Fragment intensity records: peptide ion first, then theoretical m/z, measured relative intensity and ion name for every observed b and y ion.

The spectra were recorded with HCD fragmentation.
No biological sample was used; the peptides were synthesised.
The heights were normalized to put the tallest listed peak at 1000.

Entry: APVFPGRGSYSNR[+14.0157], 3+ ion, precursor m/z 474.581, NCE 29
169.097	120 "b2"
189.135	20 "y1"
268.166	50 "b3"
415.234	10 "b4"
455.728	20 "y8(2+)"
504.254	610 "y9(2+)"
577.789	1000 "y10(2+)"
627.323	870 "y11(2+)"
675.849	200 "y12(2+)"
697.326	10 "y6"

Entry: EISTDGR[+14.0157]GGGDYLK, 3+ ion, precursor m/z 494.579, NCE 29
147.113	90 "y1"
243.134	20 "b2"
260.197	30 "y2"
423.260	70 "y3"
468.749	230 "y9(2+)"
526.262	360 "y10(2+)"
576.786	270 "y11(2+)"
620.302	1000 "y12(2+)"
676.844	20 "y13(2+)"
709.352	20 "y7"

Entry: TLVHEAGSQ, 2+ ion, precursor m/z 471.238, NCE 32
147.076	1000 "y1"
215.139	400 "b2"
234.108	320 "y2"
314.207	30 "b3"
451.266	340 "b4"
491.210	30 "y5"
580.309	490 "b5"
628.269	110 "y6"
651.346	230 "b6"
708.367	400 "b7"
727.337	290 "y7"
795.400	270 "b8"
840.421	30 "y8"

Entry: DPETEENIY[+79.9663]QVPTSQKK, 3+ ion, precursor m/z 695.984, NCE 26
147.113	20 "y1"
213.087	150 "b2"
275.208	20 "y2"
342.130	160 "b3"
344.703	330 "y6(2+)"
394.237	40 "y7(2+)"
443.177	80 "b4"
458.267	10 "y8(2+)"
490.298	30 "y4"
572.220	30 "b5"
579.781	80 "y9(2+)"
591.346	40 "y5"
636.323	40 "y10(2+)"
688.399	1000 "y6"
693.345	110 "y11(2+)"
701.262	50 "b6"
757.866	130 "y12(2+)"
787.467	100 "y7"
815.305	90 "b7"
822.387	160 "y13(2+)"
872.911	420 "y14(2+)"
915.526	80 "y8"
928.389	390 "b8"
937.433	160 "y15(2+)"
1158.555	70 "y9"
1171.419	80 "b9"
1299.478	100 "b10"
1398.546	30 "b11"

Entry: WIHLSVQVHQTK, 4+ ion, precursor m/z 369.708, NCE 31
147.113	560 "y1"
248.160	190 "y2"
257.143	360 "y4(2+)"
306.677	60 "y5(2+)"
370.706	160 "y6(2+)"
376.219	390 "y3"
392.888	820 "y10(3+)"
430.582	210 "y11(3+)"
437.230	250 "b3"
463.756	340 "y8(2+)"
513.278	1000 "y4"
520.298	270 "y9(2+)"
612.346	510 "y5"
740.405	470 "y6"
839.473	160 "y7"
926.505	160 "y8"

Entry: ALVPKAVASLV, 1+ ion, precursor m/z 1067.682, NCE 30
284.197	140 "b3"
509.345	190 "b5"
580.382	1000 "b6"
679.450	880 "b7"
750.487	480 "b8"
784.493	870 "y8"
837.519	270 "b9"
950.603	310 "b10"

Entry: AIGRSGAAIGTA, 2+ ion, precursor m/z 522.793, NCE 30
185.128	60 "b2"
191.103	320 "y2"
242.150	20 "b3"
248.124	200 "y3"
307.174	10 "b7(2+)"
342.693	90 "b8(2+)"
361.208	40 "y4"
398.251	30 "b4"
399.235	60 "b9(2+)"
427.746	90 "b10(2+)"
432.245	10 "y5"
478.270	120 "b11(2+)"
485.283	10 "b5"
542.305	20 "b6"
613.342	130 "b7"
684.379	790 "b8"
797.463	1000 "b9"
854.484	540 "b10"
860.458	140 "y10"
955.532	10 "b11"

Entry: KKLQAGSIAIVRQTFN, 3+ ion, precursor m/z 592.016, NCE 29
129.102	976 "b2(2+)"
133.061	1000 "y1"
257.197	48 "b2"
280.129	95 "y2"
357.219	95 "b7(2+)"
370.281	48 "b3"
413.761	262 "b8(2+)"
439.248	48 "y7(2+)"
449.279	452 "b9(2+)"
498.340	71 "b4"
505.821	214 "b10(2+)"
555.356	48 "b11(2+)"
569.377	143 "b5"
626.398	48 "b6"
633.406	167 "b12(2+)"
665.337	262 "y5"
697.436	238 "b13(2+)"
713.430	310 "b7"
747.959	667 "b14(2+)"
764.405	500 "y6"
821.494	500 "b15(2+)"
826.515	238 "b8"
877.489	381 "y7"
897.552	357 "b9"
948.526	357 "y8"
1010.636	95 "b10"

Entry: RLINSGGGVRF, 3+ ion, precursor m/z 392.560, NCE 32
166.086	230 "y1"
270.192	620 "b2"
322.187	330 "y2"
383.277	660 "b3"
421.256	240 "y3"
478.277	490 "y4"
497.319	700 "b4"
535.299	1000 "y5"
584.352	60 "b5"
592.320	520 "y6"
641.373	50 "b6"
679.352	160 "y7"

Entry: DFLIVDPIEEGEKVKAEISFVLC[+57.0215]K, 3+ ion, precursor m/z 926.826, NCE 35
147.113	40 "y1"
263.103	1000 "b2"
307.143	310 "y2"
376.187	780 "b3"
420.228	210 "y3"
489.271	120 "b4"
519.296	70 "y4"
588.339	10 "b5"
666.364	40 "y5"
753.396	70 "y6"
804.445	20 "y14(2+)"
866.480	30 "y7"
868.966	30 "y15(2+)"
933.487	40 "y16(2+)"
990.030	20 "y17(2+)"
995.523	30 "y8"
1038.556	270 "y18(2+)"
1066.560	50 "y9"
1096.069	110 "y19(2+)"
1145.604	130 "y20(2+)"
1194.655	60 "y10"
1202.146	50 "y21(2+)"
1293.724	20 "y11"

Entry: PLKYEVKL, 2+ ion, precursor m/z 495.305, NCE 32
132.102	280 "y1"
211.144	450 "b2"
260.197	560 "y2"
316.176	20 "b5(2+)"
339.239	280 "b3"
359.265	250 "y3"
365.710	30 "b6(2+)"
390.237	170 "y6(2+)"
429.758	380 "b7(2+)"
446.779	90 "y7(2+)"
488.308	140 "y4"
502.302	150 "b4"
631.345	420 "b5"
651.371	410 "y5"
730.413	550 "b6"
779.466	1000 "y6"
858.508	30 "b7"
892.550	450 "y7"

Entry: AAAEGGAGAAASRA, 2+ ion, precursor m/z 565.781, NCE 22
143.081	220 "b2"
214.119	370 "b3"
246.156	70 "y2"
333.188	220 "y3"
343.161	520 "b4"
394.704	40 "y10(2+)"
400.183	180 "b5"
404.225	330 "y4"
457.204	220 "b6"
459.225	280 "y11(2+)"
475.262	500 "y5"
494.744	1000 "y12(2+)"
521.257	560 "b13(2+)"
528.241	450 "b7"
530.263	150 "y13(2+)"
546.299	270 "y6"
585.263	170 "b8"
603.321	940 "y7"
656.300	210 "b9"
674.358	310 "y8"
727.337	130 "b10"
731.379	340 "y9"
788.401	850 "y10"
798.374	70 "b11"
885.406	30 "b12"
917.444	230 "y11"
988.481	110 "y12"

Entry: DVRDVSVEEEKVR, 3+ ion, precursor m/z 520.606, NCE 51
175.119	1000 "y1"
201.645	20 "y3(2+)"
215.103	130 "b2"
243.619	40 "b4(2+)"
274.187	380 "y2"
371.204	410 "b3"
386.203	20 "b7(2+)"
402.282	360 "y3"
486.231	710 "b4"
531.325	270 "y4"
585.299	250 "b5"
660.367	260 "y5"
672.331	410 "b6"
771.400	120 "b7"
789.410	170 "y6"

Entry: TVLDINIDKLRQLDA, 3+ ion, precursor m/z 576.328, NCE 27
201.123	160 "b2"
593.333	30 "y10(2+)"
602.326	10 "y5"
649.875	100 "y11(2+)"
707.388	150 "y12(2+)"
715.410	10 "y6"
763.930	1000 "y13(2+)"
813.465	30 "y14(2+)"
843.505	10 "y7"
958.532	30 "y8"